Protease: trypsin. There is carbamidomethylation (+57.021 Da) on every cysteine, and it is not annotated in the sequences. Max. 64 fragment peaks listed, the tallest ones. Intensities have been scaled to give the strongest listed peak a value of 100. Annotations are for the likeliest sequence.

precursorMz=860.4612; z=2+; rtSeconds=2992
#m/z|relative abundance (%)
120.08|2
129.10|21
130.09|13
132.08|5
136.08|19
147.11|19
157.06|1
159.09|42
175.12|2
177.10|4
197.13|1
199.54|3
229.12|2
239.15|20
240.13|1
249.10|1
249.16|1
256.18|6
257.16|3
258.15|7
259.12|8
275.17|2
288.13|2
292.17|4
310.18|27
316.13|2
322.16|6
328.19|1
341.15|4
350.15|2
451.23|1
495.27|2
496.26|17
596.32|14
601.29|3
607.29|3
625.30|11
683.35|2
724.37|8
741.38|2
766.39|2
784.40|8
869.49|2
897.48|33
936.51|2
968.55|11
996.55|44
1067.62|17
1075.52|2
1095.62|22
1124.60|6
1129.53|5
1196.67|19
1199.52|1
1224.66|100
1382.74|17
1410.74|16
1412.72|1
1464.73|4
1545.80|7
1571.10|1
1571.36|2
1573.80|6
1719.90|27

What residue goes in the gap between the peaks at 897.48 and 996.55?
A difference of 99.07 is observed; it matches valine (V), residue mass 99.07.

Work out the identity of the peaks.
1224.66 b12 | 996.55 b10 | 159.09 immonium W | 897.48 b9 | 310.18 y2 | 1719.90 parent | 1095.62 b11 | 129.10 y1-H2O | 239.15 b2-NH3 | 147.11 y1 | 1196.67 a12 | 136.08 immonium Y | 1382.74 a13 | 496.26 y3 | 1067.62 a11 | 1410.74 b13 | 596.32 b6 | 130.09 y1-NH3 | 625.30 y4 | 968.55 a10 | 724.37 y5 | 784.40 b8 | 322.16 internal WY-CO | 1124.60 y9 | 256.18 b2 | 1573.80 b14 | 341.15 internal PAGD | 292.17 y2-H2O | 1464.73 y13 | 607.29 y4-H2O | 350.15 internal WY | 229.12 internal VE | 766.39 b8-H2O | 869.49 a9 | 936.51 y7 | 316.13 internal EW | 683.35 b7 | 288.13 internal EW-CO | 328.19 internal VVE

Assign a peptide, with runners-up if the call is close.
VRPAGDSTLVVEWYK
Estimated confidence: 0.99

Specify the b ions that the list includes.
b2, b6, b7, b8, b9, b10, b11, b12, b13 and b14.

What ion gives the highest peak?
Ion: b12. m/z: 1224.66. Corresponds to the first 12 residues (VRPAGDSTLVVE), charge 1+.